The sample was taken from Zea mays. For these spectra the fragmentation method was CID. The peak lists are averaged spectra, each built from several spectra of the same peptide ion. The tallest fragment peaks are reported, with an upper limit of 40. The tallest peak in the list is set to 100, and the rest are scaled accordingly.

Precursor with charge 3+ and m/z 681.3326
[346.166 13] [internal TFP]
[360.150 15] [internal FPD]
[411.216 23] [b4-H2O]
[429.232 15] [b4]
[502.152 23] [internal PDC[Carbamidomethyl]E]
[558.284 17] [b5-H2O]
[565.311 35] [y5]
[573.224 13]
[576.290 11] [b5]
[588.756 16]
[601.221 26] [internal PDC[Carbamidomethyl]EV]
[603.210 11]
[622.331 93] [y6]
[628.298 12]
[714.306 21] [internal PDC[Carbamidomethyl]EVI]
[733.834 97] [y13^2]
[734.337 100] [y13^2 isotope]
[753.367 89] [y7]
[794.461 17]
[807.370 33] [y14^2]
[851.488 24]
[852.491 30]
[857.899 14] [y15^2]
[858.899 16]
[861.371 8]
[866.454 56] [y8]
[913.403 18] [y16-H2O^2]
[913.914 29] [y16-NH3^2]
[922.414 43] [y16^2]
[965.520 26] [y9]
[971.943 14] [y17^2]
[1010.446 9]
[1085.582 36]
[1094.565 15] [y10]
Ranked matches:
1. VVETFPDC[Carbamidomethyl]EVIMGPGVHR, probability 99%
PTMs: carbamidomethylation on C8 | Molecular formula: C89H140N24O27S2 | Calculated mass: 2040.9761 Da | Share of listed intensity explained: 81% | Bonds covered: 11 of 17